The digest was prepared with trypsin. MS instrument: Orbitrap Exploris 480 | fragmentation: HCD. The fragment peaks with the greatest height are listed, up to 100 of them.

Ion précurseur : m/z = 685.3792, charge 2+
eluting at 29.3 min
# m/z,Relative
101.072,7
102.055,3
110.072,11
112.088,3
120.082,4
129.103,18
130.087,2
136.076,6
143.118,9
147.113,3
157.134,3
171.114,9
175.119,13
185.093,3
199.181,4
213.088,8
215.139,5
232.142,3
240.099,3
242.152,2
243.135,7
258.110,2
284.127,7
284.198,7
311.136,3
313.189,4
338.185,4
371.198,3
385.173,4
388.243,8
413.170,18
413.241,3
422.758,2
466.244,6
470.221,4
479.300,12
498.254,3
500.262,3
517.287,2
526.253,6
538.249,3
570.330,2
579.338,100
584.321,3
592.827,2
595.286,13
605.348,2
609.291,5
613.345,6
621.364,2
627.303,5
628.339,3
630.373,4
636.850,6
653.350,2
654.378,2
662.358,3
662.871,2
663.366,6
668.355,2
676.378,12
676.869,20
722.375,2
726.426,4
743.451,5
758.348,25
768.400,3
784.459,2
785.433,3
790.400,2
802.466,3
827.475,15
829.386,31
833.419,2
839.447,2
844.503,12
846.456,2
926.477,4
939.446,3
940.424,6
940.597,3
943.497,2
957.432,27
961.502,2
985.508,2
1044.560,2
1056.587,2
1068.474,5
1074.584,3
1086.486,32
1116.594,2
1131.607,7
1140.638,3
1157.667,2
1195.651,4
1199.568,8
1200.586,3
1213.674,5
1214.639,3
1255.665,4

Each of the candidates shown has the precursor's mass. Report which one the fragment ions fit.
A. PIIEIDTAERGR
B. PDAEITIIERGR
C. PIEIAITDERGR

B
Looking at matched b and y ions, we get 6 for A, 18 for B and 7 for C.

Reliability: confident, 99%
Matched peaks: {"175.119": "y1", "232.142": "y2", "388.243": "y3", "517.287": "y4", "630.373": "y5", "743.451": "y6", "844.503": "y7", "422.758": "y7^2", "479.300": "y8^2", "1157.667": "y10", "579.338": "y10^2", "636.850": "y11^2", "213.088": "b2", "284.127": "b3", "413.170": "b4", "526.253": "b5", "627.303": "b6", "1195.651": "b11", "500.262": "y4-NH3", "613.345": "y5-NH3", "726.426": "y6-NH3", "827.475": "y7-NH3", "1140.638": "y10-NH3", "570.330": "y10-H2O^2", "1255.665": "y11-NH3", "628.339": "y11-NH3^2", "609.291": "b6-H2O", "722.375": "b7-H2O", "185.093": "a2", "385.173": "a4", "498.254": "a5", "676.378": "parent-H2O^2", "676.869": "parent-NH3^2", "215.139": "internal IT", "243.135": "internal EI", "102.055": "E immonium", "112.088": "R-NH3 immonium"}